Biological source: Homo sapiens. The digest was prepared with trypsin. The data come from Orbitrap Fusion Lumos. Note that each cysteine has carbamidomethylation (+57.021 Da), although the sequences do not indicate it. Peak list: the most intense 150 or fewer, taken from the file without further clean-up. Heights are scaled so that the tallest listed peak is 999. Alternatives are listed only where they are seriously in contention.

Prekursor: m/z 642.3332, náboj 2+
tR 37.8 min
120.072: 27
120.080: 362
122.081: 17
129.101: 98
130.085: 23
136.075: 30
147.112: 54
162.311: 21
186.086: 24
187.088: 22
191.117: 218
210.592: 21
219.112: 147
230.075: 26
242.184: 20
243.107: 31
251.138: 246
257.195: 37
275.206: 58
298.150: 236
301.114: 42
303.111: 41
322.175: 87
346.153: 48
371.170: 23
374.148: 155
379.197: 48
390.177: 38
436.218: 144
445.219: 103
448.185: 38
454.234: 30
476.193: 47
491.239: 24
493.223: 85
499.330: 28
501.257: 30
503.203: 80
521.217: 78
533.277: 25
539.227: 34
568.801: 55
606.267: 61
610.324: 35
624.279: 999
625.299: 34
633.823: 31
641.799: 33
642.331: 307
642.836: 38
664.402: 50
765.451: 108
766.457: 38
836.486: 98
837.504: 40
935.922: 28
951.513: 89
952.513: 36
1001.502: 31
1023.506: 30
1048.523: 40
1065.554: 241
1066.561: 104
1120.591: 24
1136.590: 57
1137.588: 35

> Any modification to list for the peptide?
Nope.

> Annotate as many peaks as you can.
147.112 y1; 275.206 y2; 664.402 y5; 765.451 y6; 836.486 y7; 951.513 y8; 1065.554 y9; 533.277 y9^2; 1136.590 y10; 568.801 y10^2; 219.112 b2; 448.185 b4; 129.101 y1-H2O; 130.085 y1-NH3; 257.195 y2-H2O; 1048.523 y9-NH3; 191.117 a2; 633.823 prec-NH3^2; 642.331 prec^2; 301.114 internal AND; 120.080 immonium F; 642.836 prec^2 13C; 766.457 y6 13C; 952.513 y8 13C; 1066.561 y9 13C; 1137.588 y10 13C

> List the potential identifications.
FANDATFEIKK, very high, 99%

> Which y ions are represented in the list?
y1, y2, y5, y6, y7, y8, y9 and y10.

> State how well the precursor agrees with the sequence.
We calculate m/z 642.3352, so the error is -3.0 ppm.

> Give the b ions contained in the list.
b2 and b4.

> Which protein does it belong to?
Pyruvate dehydrogenase E1 component subunit alpha, somatic form, mitochondrial (PDHA1, P08559), residues 30 to 40.